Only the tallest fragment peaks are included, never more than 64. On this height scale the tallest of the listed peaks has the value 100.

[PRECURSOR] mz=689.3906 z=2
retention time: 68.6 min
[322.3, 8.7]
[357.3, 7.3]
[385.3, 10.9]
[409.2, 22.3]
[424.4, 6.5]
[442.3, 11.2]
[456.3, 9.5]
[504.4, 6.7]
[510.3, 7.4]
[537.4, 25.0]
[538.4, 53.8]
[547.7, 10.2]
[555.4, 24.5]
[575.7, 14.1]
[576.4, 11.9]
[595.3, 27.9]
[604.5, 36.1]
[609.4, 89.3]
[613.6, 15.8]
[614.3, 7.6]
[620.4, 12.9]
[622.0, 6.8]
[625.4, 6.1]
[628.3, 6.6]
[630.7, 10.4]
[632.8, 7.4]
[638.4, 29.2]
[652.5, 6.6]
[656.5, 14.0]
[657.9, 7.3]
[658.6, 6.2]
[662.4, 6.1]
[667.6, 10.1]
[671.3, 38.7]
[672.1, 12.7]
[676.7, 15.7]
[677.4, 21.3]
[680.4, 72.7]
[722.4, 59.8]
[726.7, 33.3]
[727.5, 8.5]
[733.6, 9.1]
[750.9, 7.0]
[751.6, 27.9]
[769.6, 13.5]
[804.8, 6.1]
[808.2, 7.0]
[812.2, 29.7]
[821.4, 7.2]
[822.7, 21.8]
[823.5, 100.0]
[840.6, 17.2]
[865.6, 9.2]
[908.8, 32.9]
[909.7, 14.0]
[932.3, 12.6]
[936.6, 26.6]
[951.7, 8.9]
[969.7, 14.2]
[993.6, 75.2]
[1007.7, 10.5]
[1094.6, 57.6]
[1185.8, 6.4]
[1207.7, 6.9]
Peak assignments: {"322.3": "y2", "409.2": "y3", "538.4": "y4", "609.4": "y5", "722.4": "y6", "823.5": "y7", "936.6": "y8", "993.6": "y9", "1094.6": "y10", "1207.7": "y11", "604.5": "y11(2+)", "385.3": "b4", "442.3": "b5", "555.4": "b6", "656.5": "b7", "769.6": "b8", "840.6": "b9", "969.7": "b10", "424.4": "b5-H2O", "537.4": "b6-H2O", "638.4": "b7-H2O", "751.6": "b8-H2O", "822.7": "b9-H2O", "951.7": "b10-H2O", "1185.8": "b12-H2O", "357.3": "a4", "680.4": "precursor-H2O(2+)"}
Peptide call: VALTGLTIAESFR, probability 0.99
Molecular formula: C62H104N16O19 | Mass error: +0.2 ppm | Matched intensity: 64% | Backbone bonds with an ion: 10 of 12 | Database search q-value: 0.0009 | Stretches of unproven order: V1-A2, F12-R13

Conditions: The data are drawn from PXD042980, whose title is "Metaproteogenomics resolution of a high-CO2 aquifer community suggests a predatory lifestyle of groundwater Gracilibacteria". Metaproteogenomics of a high-CO2 cold-water geyser groundwater community enriched in Gracilibacteria, sampled over a 12-day time series. Groundwater was sequentially filtered onto 0.2-µm and 0.1-µm filters; metaproteomes were measured for a time series of 0.2-µm filters, pooled size fractions and a bulk 0.1-µm filter to infer Gracilibacteria lifestyle from expressed proteins. The sample: organism: groundwater microbial community; material: filtered groundwater biomass; setting: high-CO2 cold-water geyser groundwater; extract: SDS protein extract, in-gel tryptic digest. Protease used: trypsin. Spectra were acquired by CID fragmentation; the instrument was LTQ Orbitrap Elite. Fragment masses are of low resolution, good to about 0.5 m/z.